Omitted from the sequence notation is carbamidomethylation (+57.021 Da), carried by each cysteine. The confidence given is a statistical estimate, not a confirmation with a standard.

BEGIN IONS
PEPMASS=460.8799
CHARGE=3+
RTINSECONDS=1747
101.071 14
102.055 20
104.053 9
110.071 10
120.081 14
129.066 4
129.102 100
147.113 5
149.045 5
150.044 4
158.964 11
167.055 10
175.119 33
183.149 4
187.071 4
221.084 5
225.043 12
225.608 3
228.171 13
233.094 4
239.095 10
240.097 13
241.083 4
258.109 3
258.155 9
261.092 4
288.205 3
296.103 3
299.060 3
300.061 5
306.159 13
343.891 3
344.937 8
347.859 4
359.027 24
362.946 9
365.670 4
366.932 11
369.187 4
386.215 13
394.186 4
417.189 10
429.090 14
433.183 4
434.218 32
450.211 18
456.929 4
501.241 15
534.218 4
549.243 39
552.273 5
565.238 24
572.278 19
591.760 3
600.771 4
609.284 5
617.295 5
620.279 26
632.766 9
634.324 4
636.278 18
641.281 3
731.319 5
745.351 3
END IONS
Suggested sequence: VKMEEQADQM[Oxidation]R, more likely than not, 75% / VKM[Oxidation]EEQADQMR, less likely, 25%
The fragments leave the site open.
Source protein: Apolipoprotein E (NOP53, A0ABI7Y5R7); Protein positions: 461-471; Organism: Felis catus
Fragment annotation, taking the likeliest candidate: 101.071: imm Q, 102.055: imm E, 104.053: imm M, 175.119: y1, 225.608: y3^2+, 228.171: b2, 258.155: y2-CH4SO, 386.215: y3-CH4SO, 433.183: y3-NH3, 450.211: y3, 501.241: y4-CH4SO, 565.238: y4, 572.278: y5-CH4SO, 609.284: y10-CH4SO^2+, 617.295: b5, 632.766: y10-NH3^2+, 636.278: y5, 641.281: y10^2+, 745.351: b6

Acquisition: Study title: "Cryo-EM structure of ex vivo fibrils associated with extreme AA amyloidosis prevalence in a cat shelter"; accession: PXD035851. The sample originates from Felis catus. The sample: strain: domestic short hair; material: kidney; health: AA amyloidosis with renal failure; setting: animal shelter. Proteolytic enzyme: trypsin. Spectra from Q Exactive, fragmentation method HCD.